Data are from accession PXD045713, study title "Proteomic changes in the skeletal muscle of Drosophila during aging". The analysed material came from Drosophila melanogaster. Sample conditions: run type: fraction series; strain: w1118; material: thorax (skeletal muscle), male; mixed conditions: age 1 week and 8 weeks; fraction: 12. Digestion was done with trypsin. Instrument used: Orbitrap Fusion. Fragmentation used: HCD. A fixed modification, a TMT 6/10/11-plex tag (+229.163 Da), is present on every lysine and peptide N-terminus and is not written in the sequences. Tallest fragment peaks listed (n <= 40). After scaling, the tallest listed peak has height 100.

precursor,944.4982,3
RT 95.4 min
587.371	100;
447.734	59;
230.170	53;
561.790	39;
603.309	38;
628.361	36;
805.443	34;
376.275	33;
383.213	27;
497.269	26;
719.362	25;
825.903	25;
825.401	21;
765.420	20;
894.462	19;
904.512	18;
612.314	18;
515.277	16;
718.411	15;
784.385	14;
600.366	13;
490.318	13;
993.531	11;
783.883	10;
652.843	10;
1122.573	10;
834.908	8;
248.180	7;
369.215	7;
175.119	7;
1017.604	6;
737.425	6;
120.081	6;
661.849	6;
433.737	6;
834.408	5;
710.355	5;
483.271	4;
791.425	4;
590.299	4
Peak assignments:
m/z 376.275: y1 +K
m/z 490.318: y2 +N
m/z 587.371: y3 +P
m/z 718.411: y4 +M
m/z 805.443: y5 +S
m/z 904.512: y6 +V
m/z 1017.604: y7 +L
m/z 515.277: b3 +GNN
m/z 628.361: b4 +L
m/z 765.420: b5 +H
m/z 383.213: b5²⁺
m/z 894.462: b6 +E
m/z 447.734: b6²⁺
m/z 993.531: b7 +V
m/z 497.269: b7²⁺
m/z 1122.573: b8 +E
m/z 561.790: b8²⁺
m/z 612.314: b9²⁺ +T
m/z 661.849: b10²⁺ +V
m/z 719.362: b11²⁺ +D
m/z 783.883: b12²⁺ +E
m/z 834.408: b13²⁺ +T
m/z 603.309: b9-H2O²⁺
m/z 652.843: b10-H2O²⁺
m/z 710.355: b11-H2O²⁺
m/z 825.401: b13-H2O²⁺
m/z 600.366: a4
m/z 737.425: a5
m/z 120.081: Imm-F
m/z 230.170: intact tag
m/z 784.385: b12²⁺ iso1
m/z 825.903: b13-H2O²⁺ iso1
m/z 834.908: b13²⁺ iso1
Ranked matches:
1) GNNLHEVETVDETFLVSMPNK, probability 90%
Chemical formula: C118[13C]8H201N29[15N]2O40S | Bond coverage: 18 of 20 | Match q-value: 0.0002 | Protein: Probable RNA-binding protein EIF1AD (CG31957, Q8IQ13) | Position in protein: 40-60 | Taxon: Drosophila melanogaster | Neutral mass: 2830.473 Da | Stretches of unproven order: G1-N3